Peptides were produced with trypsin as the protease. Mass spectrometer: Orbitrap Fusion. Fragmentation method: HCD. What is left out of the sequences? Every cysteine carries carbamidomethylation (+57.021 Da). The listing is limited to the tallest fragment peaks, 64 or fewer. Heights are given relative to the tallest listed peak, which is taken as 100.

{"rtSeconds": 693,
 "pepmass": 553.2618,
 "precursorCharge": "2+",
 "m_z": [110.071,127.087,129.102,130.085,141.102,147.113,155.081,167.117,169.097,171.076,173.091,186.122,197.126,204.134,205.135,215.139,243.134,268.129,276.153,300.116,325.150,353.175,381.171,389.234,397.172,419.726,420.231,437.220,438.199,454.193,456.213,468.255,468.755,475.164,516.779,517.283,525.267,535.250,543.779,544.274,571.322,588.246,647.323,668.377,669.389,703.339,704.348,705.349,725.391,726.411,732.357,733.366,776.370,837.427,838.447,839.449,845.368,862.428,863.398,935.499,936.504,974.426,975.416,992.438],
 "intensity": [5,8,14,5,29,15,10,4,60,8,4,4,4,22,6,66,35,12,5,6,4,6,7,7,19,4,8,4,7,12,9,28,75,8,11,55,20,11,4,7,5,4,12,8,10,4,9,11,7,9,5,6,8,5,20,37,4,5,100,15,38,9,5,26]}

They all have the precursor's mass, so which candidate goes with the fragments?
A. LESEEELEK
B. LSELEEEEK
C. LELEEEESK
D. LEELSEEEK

A; LESEEELEK. The b and y ion matches total 9 for A, 4 for B, 4 for C and 5 for D.

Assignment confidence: fairly confident, 90%
Matched peaks: 147.113 (y_1), 276.153 (y_2), 389.234 (y_3), 647.323 (y_5), 776.370 (y_6), 863.398 (y_7), 992.438 (y_8), 243.134 (b_2), 588.246 (b_5), 129.102 (y_1-H2O), 130.085 (y_1-NH3), 974.426 (y_8-H2O), 975.416 (y_8-NH3), 215.139 (a_2), 475.164 (internal ESEE)